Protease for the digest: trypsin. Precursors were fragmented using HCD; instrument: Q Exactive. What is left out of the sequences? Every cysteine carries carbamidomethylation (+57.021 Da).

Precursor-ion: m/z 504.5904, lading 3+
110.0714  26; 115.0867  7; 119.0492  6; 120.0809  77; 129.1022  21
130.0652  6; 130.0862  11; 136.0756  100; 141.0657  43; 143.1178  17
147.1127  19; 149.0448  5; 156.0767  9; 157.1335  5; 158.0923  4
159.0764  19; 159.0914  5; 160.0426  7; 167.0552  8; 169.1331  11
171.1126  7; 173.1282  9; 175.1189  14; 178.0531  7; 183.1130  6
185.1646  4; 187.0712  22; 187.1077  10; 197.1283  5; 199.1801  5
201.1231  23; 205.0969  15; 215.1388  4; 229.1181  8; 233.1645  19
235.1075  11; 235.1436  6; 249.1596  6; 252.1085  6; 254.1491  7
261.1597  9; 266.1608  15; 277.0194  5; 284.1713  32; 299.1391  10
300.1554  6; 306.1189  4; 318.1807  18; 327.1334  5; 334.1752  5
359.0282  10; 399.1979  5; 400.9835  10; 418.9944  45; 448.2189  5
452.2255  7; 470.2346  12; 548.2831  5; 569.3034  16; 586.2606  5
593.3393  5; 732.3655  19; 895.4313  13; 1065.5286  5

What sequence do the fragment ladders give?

The precursor's neutral mass is 1510.749 Da, given m/z 504.5904 and charge 3+.

Take water plus a proton (19.018) as the start and read the y series from the C-terminus:
y1 147.1127: +128.0949 = K
y2 284.1713: +137.0586 = H
y3 399.1979: +115.0266 = D
y4 470.2346: +71.0367 = A
y5 569.3034: +99.0688 = V
y6 732.3655: +163.0621 = Y
y7 895.4313: +163.0658 = Y
y9 1065.5286: +170.0973 = maybe A + V, or G + L/I; order not shown
Spacing between the final y ion and MH+: 446.23 = a gap of unknown composition

b ladder as read from the N-terminus, with a proton (1.007) as the base:
b 187.0712: +186.0639 = maybe W, or A + D, or E + G; order not shown
b 300.1554: +113.0842 = L/I

b 300.1554 plus y 1065.5286 differs from the neutral mass plus two protons by 147.08 = F

Result: {186.0639}LF{170.0973}YYVADHK, incomplete where a mass is shown. L = Leu or Ile.

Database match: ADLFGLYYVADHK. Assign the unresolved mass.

186.0639: AD, 186.064 by calculation
170.0973: GL, 170.106 by calculation
The peptide's calculated mass is 1510.746 Da.

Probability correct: 99%
Peak identities: imm. H at 110.0714, imm. F at 120.0809, y_1-H2O at 129.1022, y_1-NH3 at 130.0862, imm. Y at 136.0756, internal GL-CO at 143.1178, y_1 at 147.1127, a_2 at 159.0764, internal GL at 171.1126, b_2 at 187.0712, internal DL-CO at 201.1231, internal FG at 205.0969, internal DL at 229.1181, internal LF-CO at 233.1645, internal LF at 261.1597, y_2-H2O at 266.1608, y_2 at 284.1713, internal YY-CO at 299.1391, b_3 at 300.1554, internal LFG at 318.1807, internal YY at 327.1334, internal GLY at 334.1752, y_3 at 399.1979, y_7++ at 448.2189, y_4-H2O at 452.2255, y_4 at 470.2346, y_5 at 569.3034, y_6 at 732.3655, y_7 at 895.4313, y_9 at 1065.5286